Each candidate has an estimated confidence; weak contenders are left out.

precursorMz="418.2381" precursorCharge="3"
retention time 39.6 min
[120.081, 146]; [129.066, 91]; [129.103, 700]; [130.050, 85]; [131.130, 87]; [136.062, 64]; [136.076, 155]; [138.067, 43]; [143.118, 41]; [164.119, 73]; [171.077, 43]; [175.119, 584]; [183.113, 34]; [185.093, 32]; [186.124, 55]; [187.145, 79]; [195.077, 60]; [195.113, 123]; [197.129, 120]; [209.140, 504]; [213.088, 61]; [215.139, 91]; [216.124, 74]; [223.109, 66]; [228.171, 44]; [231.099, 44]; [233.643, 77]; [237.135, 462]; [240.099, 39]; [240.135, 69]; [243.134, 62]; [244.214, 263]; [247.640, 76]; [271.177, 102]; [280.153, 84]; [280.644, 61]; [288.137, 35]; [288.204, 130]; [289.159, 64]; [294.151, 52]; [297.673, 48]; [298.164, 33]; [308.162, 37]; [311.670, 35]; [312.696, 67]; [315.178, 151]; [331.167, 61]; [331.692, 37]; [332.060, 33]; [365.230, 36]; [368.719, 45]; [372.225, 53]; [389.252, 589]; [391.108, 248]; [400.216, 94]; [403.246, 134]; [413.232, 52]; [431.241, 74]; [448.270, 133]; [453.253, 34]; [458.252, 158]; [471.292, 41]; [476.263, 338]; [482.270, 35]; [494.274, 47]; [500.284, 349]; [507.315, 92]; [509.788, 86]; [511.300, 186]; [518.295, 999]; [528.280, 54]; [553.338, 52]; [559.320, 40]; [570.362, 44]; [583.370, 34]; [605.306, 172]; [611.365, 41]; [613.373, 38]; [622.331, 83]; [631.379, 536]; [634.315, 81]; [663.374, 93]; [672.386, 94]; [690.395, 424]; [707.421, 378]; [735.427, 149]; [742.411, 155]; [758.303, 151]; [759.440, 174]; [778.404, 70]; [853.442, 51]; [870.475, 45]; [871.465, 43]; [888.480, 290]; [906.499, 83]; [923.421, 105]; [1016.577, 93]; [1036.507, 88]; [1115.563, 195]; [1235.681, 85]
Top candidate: HVKEQLETLR
Est. probability: 99%
Chemical formula: C54H93N17O17; Precursor mass error: -0.8 ppm; Explained intensity: 48%; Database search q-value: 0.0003; Species: Homo sapiens; Order not fixed by the main ion series: H1-V2
Matched peaks: 175.119 y1+ | 288.204 y2+ | 389.252 y3+ | 518.295 y4+ | 631.379 y5+ | 759.440 y6+ | 888.480 y7+ | 1016.577 y8+ | 237.135 b2+ | 365.230 b3+ | 494.274 b4+ | 247.640 b4++ | 622.331 b5+ | 311.670 b5++ | 271.177 y2-NH3+ | 372.225 y3-NH3+ | 186.124 y3-H2O++ | 500.284 y4-H2O+ | 613.373 y5-H2O+ | 742.411 y6-NH3+ | 870.475 y7-H2O+ | 476.263 b4-H2O+ | 605.306 b5-NH3+ | 209.140 a2+ | 187.145 TL-CO internal | 197.129 TL-H2O internal | 213.088 ET-H2O internal | 215.139 TL internal | 228.171 VK internal | 231.099 ET internal | 243.134 LE internal

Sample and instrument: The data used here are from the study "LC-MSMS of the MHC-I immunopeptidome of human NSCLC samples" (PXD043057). The analysed material came from Homo sapiens. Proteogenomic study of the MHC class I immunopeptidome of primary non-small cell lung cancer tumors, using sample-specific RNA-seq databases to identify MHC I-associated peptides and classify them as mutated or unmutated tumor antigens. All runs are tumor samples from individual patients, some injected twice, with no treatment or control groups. Experimental condition: material: lung tumor tissue; clinical group: non-small cell lung carcinoma; extract: MHC class I immunoprecipitation (W6/32), eluted peptides. No protease was added before measurement. MS instrument: orbitrap.